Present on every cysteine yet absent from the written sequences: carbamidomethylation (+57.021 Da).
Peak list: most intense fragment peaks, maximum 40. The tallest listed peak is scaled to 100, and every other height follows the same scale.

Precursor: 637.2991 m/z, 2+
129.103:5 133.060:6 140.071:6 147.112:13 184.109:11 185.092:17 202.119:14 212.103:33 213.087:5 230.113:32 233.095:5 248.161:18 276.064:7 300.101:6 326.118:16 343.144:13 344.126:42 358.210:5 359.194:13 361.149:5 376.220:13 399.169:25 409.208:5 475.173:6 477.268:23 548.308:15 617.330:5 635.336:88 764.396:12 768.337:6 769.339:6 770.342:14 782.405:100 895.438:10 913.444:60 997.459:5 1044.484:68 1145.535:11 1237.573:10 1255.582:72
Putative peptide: QTMMFSATQTK
ID confidence: 0.99
Alternatives: none
Modified residues: none | Mass error: -0.5 ppm | Matched intensity: 74% | Cleavages seen: 10 of 10 | Protein match: ATP-dependent RNA helicase (LOC113496753, A0A7E5VUR3) | Protein's organism: Trichoplusia ni | Residues the ladder does not order: none
Peak assignments: {"y7": 782.41, "y6": 635.34, "y9": 1044.48, "y8": 913.44, "b3-NH3": 344.13, "b2-H2O": 212.10, "b2": 230.11, "y4": 477.27, "y2": 248.16, "y5": 548.31, "a2": 202.12, "y3-NH3": 359.19, "y3": 376.22, "y1": 147.11, "b3-H2O": 343.14, "y7-H2O": 764.40, "y10": 1145.54, "y8-H2O": 895.44, "b4-NH3": 475.17, "y3-H2O": 358.21, "internal-TM": 233.10, "y1-H2O": 129.10, "b2-NH3": 213.09, "y6-H2O": 617.33, "b3": 361.15}

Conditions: The study's record names Spodoptera frugiperda and Trichoplusia ni. Sample conditions: strain: High Five; material: cells; extract: tryptic peptides, high pH reversed-phase prefractionated; method: MaxQuant Andromeda peak list, HCD FTMS. Digestion enzyme: trypsin. Where isotope peaks gave a fragment's charge, it was converted to its singly charged m/z.